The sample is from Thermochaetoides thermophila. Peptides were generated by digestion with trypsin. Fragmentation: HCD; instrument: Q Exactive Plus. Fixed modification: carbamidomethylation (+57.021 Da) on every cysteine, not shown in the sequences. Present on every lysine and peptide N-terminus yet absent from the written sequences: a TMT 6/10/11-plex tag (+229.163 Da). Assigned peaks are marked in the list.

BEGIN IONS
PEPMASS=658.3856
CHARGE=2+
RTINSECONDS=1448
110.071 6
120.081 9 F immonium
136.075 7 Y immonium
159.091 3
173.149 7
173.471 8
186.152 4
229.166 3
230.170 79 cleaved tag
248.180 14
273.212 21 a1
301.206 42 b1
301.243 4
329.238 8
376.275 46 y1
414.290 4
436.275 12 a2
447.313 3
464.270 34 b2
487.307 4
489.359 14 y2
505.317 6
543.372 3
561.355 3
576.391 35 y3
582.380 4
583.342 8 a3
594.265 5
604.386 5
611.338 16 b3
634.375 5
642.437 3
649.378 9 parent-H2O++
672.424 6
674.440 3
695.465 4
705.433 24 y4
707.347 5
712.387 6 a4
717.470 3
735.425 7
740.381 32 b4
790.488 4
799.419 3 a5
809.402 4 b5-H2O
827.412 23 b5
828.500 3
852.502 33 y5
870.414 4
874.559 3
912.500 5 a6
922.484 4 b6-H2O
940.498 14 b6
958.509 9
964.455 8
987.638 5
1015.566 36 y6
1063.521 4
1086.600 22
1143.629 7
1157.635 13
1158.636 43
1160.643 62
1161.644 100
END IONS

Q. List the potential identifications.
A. AYFESLK [firm, 99%]

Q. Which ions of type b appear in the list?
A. b1, b2, b3, b4, b5 and b6.

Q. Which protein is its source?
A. Fructose-1,6-bisphosphatase (CTHT_0042460, G0SAJ0, Chaetomium thermophilum), residues 236 to 242.

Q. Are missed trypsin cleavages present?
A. There are none.

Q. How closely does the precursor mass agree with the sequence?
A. Taking 658.3867 as the calculated m/z, the error equals -1.7 ppm.